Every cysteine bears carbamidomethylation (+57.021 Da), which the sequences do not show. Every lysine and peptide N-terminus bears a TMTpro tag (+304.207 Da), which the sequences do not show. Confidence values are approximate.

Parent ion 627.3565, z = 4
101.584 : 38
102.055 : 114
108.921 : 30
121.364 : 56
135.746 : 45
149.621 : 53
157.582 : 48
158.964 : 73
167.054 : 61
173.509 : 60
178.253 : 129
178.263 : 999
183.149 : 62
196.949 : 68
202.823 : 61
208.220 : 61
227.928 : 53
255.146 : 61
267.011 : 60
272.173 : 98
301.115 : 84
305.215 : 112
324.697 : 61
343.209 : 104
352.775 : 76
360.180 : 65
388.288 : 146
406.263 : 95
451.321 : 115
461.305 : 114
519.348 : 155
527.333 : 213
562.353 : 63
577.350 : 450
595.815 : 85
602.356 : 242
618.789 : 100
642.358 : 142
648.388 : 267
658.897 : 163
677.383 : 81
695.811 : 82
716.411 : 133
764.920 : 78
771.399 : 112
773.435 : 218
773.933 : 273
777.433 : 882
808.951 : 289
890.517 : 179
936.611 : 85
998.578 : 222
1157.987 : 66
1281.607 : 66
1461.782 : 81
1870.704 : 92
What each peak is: 102.055 E immonium; 255.146 y2-NH3; 272.173 y2; 301.115 int(AND); 305.215 tag ion; 343.209 y3; 406.263 b1; 519.348 b2; 527.333 y5; 562.353 int(KE); 602.356 y8^2; 642.358 y6; 648.388 b3; 658.897 y9^2; 677.383 int(KED); 716.411 y10^2; 764.920 y11-NH3^2; 771.399 y7; 773.435 y11^2; 773.933 y11^2 13C; 777.433 b4; 808.951 y12^2; 890.517 b5
What it could be:
1) TLEELANDIKEDAIAPR (near certain, 99%)
Theoretical neutral mass: 2505.3936 Da
Precursor error: +1.3 ppm
Intensity explained: 52%
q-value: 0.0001
Source protein: Endothelial cell-selective adhesion molecule (Esam, Q925F2)
Protein positions: 280-296
Organism: Mus musculus
Observed mass: 2505.397 Da

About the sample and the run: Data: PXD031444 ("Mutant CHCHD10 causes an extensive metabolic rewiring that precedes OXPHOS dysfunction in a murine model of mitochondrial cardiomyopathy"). The material is from Mus musculus. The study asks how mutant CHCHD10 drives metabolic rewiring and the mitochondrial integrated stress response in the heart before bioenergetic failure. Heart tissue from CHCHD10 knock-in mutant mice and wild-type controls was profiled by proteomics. The sample: material: heart. Proteolytic enzyme: trypsin. Mass spectrometer: Orbitrap Fusion Lumos. Fragmentation method: HCD.